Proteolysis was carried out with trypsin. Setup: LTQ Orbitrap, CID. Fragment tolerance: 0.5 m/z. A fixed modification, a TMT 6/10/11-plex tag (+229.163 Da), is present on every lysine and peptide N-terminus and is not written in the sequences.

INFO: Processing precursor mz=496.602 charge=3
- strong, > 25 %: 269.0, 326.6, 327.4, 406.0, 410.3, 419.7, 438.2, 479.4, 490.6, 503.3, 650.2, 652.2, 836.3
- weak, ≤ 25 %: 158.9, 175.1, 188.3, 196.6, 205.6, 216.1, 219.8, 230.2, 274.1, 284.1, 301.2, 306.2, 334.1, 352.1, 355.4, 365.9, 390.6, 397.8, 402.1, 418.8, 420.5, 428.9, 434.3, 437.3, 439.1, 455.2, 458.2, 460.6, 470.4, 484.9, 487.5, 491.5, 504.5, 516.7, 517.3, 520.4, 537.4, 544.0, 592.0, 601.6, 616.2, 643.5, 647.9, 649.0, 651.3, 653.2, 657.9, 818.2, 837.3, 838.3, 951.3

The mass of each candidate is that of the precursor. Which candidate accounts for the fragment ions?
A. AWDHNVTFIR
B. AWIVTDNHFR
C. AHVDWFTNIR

Choice C, AHVDWFTNIR.

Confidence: secure, 99%
Fragment matches: 326.6 b4(2+) | 490.6 p-18(3+) | 438.2 b2 | 650.2 y5 | 836.3 y6 | 419.7 b5(2+) | 503.3 y4 | 652.2 b4 | 269.0 b3(2+) | 837.3 y6 isotope | 651.3 y5 isotope | 418.8 y6(2+) | 402.1 y3 | 504.5 y4 isotope | 951.3 y7 | 175.1 y1 | 439.1 b2 isotope | 653.2 b4 isotope | 158.9 Imm-W | 301.2 b1